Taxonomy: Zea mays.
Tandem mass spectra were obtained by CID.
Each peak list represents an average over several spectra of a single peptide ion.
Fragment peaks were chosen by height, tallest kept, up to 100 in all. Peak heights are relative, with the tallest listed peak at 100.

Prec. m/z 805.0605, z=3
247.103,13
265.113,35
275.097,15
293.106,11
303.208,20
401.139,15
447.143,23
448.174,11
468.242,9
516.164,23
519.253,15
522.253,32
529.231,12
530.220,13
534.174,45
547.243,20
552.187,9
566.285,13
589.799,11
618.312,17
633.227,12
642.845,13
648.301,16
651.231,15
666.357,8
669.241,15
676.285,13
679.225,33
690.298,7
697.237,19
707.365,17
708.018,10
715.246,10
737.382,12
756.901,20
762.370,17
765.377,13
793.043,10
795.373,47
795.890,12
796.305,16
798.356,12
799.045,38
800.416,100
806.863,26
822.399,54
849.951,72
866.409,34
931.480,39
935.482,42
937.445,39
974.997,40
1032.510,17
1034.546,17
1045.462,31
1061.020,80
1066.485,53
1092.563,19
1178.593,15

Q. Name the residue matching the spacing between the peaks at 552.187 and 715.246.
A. They sit 163.059 apart, and that matches tyrosine (Y) (residue mass 163.063).

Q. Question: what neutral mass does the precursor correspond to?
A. The calculation (m/z − 1.00728) × 3 returns 2412.160 Da.

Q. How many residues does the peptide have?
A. Residues: 21.

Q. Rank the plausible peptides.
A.
- EYGDSYVSVEHLVLGFAEDKR | 0.99

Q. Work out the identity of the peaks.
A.
* 265.113 = a2+
* 275.097 = b2-H2O+
* 293.106 = b2+
* 303.208 = y2+
* 447.143 = b4-H2O+
* 468.242 = y8++
* 534.174 = b5-H2O+
* 552.187 = b5+
* 618.312 = y5+
* 642.845 = y11++
* 690.298 = b12++
* 697.237 = b6-H2O+
* 707.365 = y12++
* 715.246 = b6+
* 756.901 = y13++
* 765.377 = y6+
* 796.305 = b7-H2O+
* 799.045 = precursor-H2O+++
* 800.416 = y14++
* 822.399 = y7+
* 849.951 = y15++
* 931.480 = y16++
* 935.482 = y8+
* 974.997 = y17++
* 1032.510 = y18++
* 1034.546 = y9+
* 1061.020 = y19++

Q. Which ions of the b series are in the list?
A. b2, b5, b6 and b12.

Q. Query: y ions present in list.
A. y2, y5, y6, y7, y8, y9, y11, y12, y13, y14, y15, y16, y17, y18 and y19.

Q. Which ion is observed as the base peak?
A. The ion y14++ gives the peak at m/z 800.416; it corresponds to the last 14 residues (SVEHLVLGFAEDKR), charge 2+.